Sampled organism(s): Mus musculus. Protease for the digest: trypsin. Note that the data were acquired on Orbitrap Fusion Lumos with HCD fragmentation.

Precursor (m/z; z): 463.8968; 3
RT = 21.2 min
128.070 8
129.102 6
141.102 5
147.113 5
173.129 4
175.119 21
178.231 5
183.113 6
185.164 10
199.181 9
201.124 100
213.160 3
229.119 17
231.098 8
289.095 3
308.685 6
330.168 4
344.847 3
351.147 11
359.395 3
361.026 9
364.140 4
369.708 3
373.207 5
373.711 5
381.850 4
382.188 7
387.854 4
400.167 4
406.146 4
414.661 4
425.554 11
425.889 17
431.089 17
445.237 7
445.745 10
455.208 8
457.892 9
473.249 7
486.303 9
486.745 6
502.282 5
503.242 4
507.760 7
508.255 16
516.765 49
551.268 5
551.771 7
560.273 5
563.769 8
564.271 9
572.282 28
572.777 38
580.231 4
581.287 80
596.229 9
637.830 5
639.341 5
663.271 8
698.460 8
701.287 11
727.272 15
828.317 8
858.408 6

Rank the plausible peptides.
DLESAEERRER
Match confidence: 0.99

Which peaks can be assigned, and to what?
175.12 → y1
201.12 → a2
229.12 → b2
308.69 → y4^2
330.17 → a3
344.85 → y8^3
373.21 → y5^2
425.55 → y10^3
457.89 → p-H2O^3
473.25 → y7^2
507.76 → y8-H2O^2
508.26 → y8-NH3^2
516.77 → y8^2
572.28 → y9-H2O^2
572.78 → y9-NH3^2
581.29 → y9^2
637.83 → y10^2